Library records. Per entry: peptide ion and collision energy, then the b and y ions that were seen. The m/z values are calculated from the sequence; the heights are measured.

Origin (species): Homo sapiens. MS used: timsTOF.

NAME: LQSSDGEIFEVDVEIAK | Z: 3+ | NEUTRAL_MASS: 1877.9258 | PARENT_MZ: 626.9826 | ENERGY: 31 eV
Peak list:
- 218.150,100 = y2
- 329.182,96 = b3
- 331.234,91 = y3
- 460.277,50 = y4
- 830.389,49 = b8
- 1205.568,44 = b11
END

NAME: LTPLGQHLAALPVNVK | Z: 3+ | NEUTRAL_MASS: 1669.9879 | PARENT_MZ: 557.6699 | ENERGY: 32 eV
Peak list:
- 360.224,52 = y3
- 459.293,29 = y4
- 501.790,45 = b10^2+
- 531.327,47 = y10^2+
- 556.345,62 = y5
- 558.332,38 = b11^2+
- 595.356,45 = y11^2+
- 606.859,33 = b12^2+
- 623.867,31 = y12^2+
- 669.429,41 = y6
- 680.409,71 = y13^2+
- 728.935,66 = y14^2+
- 740.466,54 = y7
- 779.459,25 = y15^2+
- 811.504,100 = y8
- 924.588,41 = y9
- 1002.573,18 = b10
- 1061.647,29 = y10
- 1212.710,13 = b12
- 1246.727,21 = y12
- 1359.811,16 = y13
END

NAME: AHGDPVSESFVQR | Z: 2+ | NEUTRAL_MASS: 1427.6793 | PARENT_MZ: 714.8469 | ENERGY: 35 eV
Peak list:
- 266.125,81 = b3
- 303.178,39 = y2
- 381.152,74 = b4
- 478.204,69 = b5
- 549.314,58 = y4
- 577.273,27 = b6
- 636.346,53 = y5
- 765.389,53 = y6
- 793.348,48 = b8
- 852.421,55 = y7
- 880.380,67 = b9
- 951.489,41 = y8
- 1027.448,74 = b10
- 1048.542,56 = y9
- 1126.516,71 = b11
- 1163.569,19 = y10
- 1220.591,100 = y11
END

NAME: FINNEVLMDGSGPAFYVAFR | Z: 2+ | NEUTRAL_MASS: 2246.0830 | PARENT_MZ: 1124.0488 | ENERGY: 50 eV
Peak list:
- 375.203,52 = b3
- 618.288,47 = b5
- 717.357,100 = b6
- 830.441,43 = b7
- 1286.616,50 = y12
- 1530.741,76 = y14
END

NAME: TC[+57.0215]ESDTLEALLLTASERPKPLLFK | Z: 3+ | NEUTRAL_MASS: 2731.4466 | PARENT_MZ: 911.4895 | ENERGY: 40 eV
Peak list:
- 262.086,69 = b2
- 391.128,100 = b3
- 407.265,35 = y3
- 478.160,27 = b4
- 499.829,49 = y8^2+
- 593.187,63 = b5
- 607.866,24 = y10^2+
- 617.402,16 = y5
- 643.385,64 = y11^2+
- 693.909,29 = y12^2+
- 694.235,38 = b6
- 745.497,18 = y6
- 750.451,37 = y13^2+
- 806.993,29 = y14^2+
- 807.319,19 = b7
- 863.535,89 = y15^2+
- 899.053,69 = y16^2+
- 936.362,56 = b8
- 945.959,20 = b17^2+
- 963.575,37 = y17^2+
- 998.651,21 = y8
- 1007.399,30 = b9
- 1020.117,21 = y18^2+
- 1058.533,22 = b19^2+
- 1070.641,63 = y19^2+
- 1120.483,14 = b10
- 1128.154,59 = y20^2+
- 1171.670,28 = y21^2+
- 1220.144,21 = b22^2+
- 1236.191,95 = y22^2+
- 1316.207,23 = y23^2+
- 1386.810,31 = y12
- 1447.698,14 = b13
- 1499.894,26 = y13
END

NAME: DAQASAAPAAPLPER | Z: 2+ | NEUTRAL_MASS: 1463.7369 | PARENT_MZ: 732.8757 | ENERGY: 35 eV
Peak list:
- 304.162,21 = y2
- 315.130,15 = b3
- 386.167,28 = b4
- 401.214,19 = y3
- 473.199,14 = b5
- 514.298,30 = y4
- 544.236,40 = b6
- 611.351,15 = y5
- 615.273,50 = b7
- 682.388,30 = y6
- 712.326,13 = b8
- 753.425,14 = y7
- 783.363,19 = b9
- 850.478,100 = y8
- 854.400,11 = b10
- 921.515,35 = y9
- 992.552,24 = y10
- 1064.537,14 = b12
- 1079.584,28 = y11
- 1150.621,9 = y12
END